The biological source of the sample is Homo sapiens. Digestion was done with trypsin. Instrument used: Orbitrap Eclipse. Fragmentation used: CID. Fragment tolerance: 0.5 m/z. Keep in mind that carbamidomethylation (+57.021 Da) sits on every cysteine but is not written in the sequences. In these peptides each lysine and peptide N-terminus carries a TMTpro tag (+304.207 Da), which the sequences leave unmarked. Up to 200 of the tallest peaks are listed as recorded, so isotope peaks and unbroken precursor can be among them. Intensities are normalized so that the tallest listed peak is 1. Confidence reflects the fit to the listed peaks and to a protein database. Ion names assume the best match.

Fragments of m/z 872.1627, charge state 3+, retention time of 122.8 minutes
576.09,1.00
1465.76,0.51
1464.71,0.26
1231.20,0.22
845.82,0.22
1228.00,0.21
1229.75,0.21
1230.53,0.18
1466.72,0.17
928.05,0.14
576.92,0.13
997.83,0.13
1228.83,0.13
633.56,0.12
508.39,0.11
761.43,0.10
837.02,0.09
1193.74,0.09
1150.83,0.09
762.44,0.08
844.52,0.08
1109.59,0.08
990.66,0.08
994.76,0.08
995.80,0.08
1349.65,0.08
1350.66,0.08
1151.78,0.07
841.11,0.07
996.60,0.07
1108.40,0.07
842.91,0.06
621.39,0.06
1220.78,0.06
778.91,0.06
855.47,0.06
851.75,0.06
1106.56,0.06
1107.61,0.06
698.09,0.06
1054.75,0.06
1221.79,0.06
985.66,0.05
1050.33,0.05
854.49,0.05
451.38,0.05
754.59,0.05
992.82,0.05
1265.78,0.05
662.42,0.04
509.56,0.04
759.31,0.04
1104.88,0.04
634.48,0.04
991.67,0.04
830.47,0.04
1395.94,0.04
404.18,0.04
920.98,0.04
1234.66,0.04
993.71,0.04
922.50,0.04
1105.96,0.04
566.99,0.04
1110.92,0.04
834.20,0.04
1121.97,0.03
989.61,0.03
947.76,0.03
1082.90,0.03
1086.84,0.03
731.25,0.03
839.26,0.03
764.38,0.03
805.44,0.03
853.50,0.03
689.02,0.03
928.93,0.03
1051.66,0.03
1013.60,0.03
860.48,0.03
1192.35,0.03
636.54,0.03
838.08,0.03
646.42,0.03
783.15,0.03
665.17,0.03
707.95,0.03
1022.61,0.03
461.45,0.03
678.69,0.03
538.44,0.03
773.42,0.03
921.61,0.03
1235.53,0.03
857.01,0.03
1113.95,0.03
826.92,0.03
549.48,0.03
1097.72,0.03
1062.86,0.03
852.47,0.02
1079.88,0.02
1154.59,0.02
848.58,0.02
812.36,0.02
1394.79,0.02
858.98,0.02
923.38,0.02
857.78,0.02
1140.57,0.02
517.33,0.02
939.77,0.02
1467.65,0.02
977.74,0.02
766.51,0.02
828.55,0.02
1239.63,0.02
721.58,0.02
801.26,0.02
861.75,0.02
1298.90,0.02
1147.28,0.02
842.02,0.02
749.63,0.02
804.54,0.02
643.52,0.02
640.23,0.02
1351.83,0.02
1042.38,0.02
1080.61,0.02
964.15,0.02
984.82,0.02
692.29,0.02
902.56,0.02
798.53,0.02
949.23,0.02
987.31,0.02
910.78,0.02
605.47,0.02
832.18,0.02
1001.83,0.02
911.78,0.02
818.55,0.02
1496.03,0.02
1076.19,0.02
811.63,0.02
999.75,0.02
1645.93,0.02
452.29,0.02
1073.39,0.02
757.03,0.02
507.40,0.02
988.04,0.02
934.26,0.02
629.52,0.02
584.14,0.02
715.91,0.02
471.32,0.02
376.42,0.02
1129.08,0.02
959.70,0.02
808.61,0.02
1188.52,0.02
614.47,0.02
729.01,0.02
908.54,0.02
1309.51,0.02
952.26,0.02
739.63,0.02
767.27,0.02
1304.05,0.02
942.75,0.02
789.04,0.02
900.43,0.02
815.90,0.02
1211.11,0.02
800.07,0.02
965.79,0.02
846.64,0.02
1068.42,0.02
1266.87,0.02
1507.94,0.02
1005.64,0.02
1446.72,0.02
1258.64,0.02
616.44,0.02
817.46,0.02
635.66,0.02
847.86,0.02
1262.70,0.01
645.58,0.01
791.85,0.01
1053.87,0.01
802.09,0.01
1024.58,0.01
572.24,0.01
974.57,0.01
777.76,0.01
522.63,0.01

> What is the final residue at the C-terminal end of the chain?
K, that is, lysine.

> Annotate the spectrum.
451.38: y1; 452.29: y1 iso1; 508.39: y2; 509.56: y2 iso1; 517.33: b2; 576.09: y5^2+; 621.39: y3; 633.56: y6^2+; 646.42: b3; 761.43: b4; 921.61: b5; 997.83: b11^2+; 1150.83: y5; 1151.78: y5 iso1; 1220.78: b7; 1221.79: b7 iso1; 1265.78: y6; 1266.87: y6 iso1; 1349.65: b8; 1350.66: b8 iso1; 1394.79: y7; 1464.71: b9

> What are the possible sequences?
VLEDCWIEDPKLGK (prob. 99%)

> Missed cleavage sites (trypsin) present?
1 missed: after K11.